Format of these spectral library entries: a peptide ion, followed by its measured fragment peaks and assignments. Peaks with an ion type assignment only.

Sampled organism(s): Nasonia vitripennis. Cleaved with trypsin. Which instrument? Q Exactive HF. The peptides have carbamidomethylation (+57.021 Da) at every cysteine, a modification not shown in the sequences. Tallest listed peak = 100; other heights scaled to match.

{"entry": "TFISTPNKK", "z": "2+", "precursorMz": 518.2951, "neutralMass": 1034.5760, "peakList": [[74.061,7,"a1"],[84.081,13,"imm K-NH3"],[86.097,30,"imm L/I"],[120.081,6,"imm F"],[129.102,30,"y1-H2O"],[130.086,9,"y1-NH3"],[147.113,18,"y1"],[221.128,100,"a2"],[249.123,54,"b2"],[275.207,5,"y2"],[340.197,11,"int. PNK"],[394.236,7,"y7++"],[467.768,2,"y8++"],[486.304,17,"y4"],[587.351,7,"y5"],[674.382,38,"y6"],[787.466,40,"y7"]]}
Chance of being right: 99%

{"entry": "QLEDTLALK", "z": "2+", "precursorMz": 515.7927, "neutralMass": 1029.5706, "peakList": [[74.060,4,"imm T"],[84.045,10,"imm E-H2O"],[84.081,13,"imm K-NH3"],[86.097,100,"imm L/I"],[101.071,7,"a1"],[102.055,15,"imm E"],[129.102,25,"y1-H2O"],[130.086,9,"y1-NH3"],[147.112,25,"y1"],[187.144,16,"int. TL-CO"],[197.128,33,"int. TL-H2O"],[214.154,11,"a2"],[215.138,6,"int. TL"],[224.139,4,"b2-H2O"],[225.123,8,"b2-NH3"],[242.149,3,"b2"],[260.196,11,"y2"],[331.233,13,"y3"],[444.317,4,"y4"],[506.786,26,"precursor-H2O++"],[545.368,7,"y5"],[660.394,11,"y6"],[682.339,4,"b6-H2O"],[753.375,10,"b7-H2O"],[771.420,5,"y7-H2O"],[789.432,15,"y7"]]}
Chance of being right: 99%

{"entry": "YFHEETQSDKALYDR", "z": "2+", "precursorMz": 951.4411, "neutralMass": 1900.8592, "peakList": [[136.075,9,"imm Y"],[175.118,64,"y1"],[267.106,24,"int. HE"],[283.143,9,"a2"],[430.188,10,"b3-H2O"],[448.197,63,"b3"],[453.204,23,"y3"],[577.234,33,"b4"],[637.328,13,"y5"],[706.280,14,"b5"],[727.849,9,"y12++"],[765.418,42,"y6"],[787.863,10,"y13-NH3++"],[796.370,100,"y13++"],[807.333,9,"b6"],[863.421,40,"y7-NH3"],[880.440,10,"y7"],[942.432,41,"precursor-H2O++"],[942.931,53,"precursor-NH3++"],[967.473,35,"y8"],[1078.536,11,"y9-NH3"],[1095.521,34,"y9"],[1196.580,44,"y10"],[1325.628,63,"y11"],[1454.669,62,"y12"]]}
Chance of being right: 99%